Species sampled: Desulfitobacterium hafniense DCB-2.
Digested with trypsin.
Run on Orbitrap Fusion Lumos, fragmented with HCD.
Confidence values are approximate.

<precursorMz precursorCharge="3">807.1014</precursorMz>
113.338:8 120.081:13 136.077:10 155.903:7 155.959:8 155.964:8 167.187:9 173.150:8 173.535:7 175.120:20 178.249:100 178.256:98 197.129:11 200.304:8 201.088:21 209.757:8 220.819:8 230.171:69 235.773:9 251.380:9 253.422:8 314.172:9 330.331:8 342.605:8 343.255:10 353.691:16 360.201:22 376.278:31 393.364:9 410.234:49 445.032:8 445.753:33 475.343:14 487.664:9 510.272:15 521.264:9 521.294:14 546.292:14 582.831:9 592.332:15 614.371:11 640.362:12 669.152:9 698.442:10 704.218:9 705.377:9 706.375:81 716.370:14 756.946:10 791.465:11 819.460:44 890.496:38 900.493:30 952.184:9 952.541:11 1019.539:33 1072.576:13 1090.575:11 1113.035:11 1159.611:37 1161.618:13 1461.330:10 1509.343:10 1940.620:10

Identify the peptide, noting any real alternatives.
[TMT6plex]-YQANLAEAAVSTAAIQLDNAR
Probability: 99%

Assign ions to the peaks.
706.375  b4
230.171  cleaved tag
819.460  b5
890.496  b6
1159.611  y11
1019.539  b7
900.493  y8
360.201  y3
175.120  y1
592.332  b3
716.370  y6
521.294  b2
1072.576  y10
1161.618  b9
1090.575  b8
791.465  a5
136.077  imm(Y)
314.172  internal-LAE